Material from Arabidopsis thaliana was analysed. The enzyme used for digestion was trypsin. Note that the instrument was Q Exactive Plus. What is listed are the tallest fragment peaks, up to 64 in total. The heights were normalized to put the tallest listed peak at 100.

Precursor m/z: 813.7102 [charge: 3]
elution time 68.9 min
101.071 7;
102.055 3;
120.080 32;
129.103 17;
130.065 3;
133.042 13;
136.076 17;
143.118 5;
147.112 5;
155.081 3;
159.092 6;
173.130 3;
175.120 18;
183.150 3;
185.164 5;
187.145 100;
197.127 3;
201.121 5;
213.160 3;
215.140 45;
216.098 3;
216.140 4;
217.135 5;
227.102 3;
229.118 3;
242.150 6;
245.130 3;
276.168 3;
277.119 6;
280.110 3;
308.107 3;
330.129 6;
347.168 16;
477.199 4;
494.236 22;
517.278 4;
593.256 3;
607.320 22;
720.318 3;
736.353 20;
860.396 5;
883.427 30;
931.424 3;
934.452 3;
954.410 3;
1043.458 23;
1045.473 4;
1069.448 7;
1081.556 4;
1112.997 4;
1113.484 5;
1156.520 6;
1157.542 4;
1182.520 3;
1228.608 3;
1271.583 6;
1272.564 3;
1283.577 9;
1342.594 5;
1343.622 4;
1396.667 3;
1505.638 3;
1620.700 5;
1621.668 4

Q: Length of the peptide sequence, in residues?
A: The peptide has 20 residues.

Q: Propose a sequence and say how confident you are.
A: TIVDDFKDYADLC[Carbamidomethyl]FELFGDR
Probability correct: 0.99
Other candidates: none in contention

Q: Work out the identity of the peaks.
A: 102.055 = E immonium, 120.080 = F immonium, 133.042 = C(cam) immonium, 136.076 = Y immonium, 175.120 = y1, 185.164 = int(IV-28), 187.145 = a2, 197.127 = b2-18, 201.121 = int(DL-28), 213.160 = int(IV), 215.140 = b2, 229.118 = int(DL), 277.119 = int(FE), 280.110 = int(C[Carbamidomethyl]F-28), 308.107 = int(C[Carbamidomethyl]F), 330.129 = int(VDD), 347.168 = y3, 477.199 = int(VDDF), 494.236 = y4, 607.320 = y5, 736.353 = y6, 883.427 = y7, 934.452 = b8, 1043.458 = y8, 1112.997 = y18^2+, 1271.583 = y10, 1283.577 = b11, 1342.594 = y11, 1396.667 = b12, 1620.700 = y13

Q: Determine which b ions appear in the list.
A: b2, b8, b11 and b12.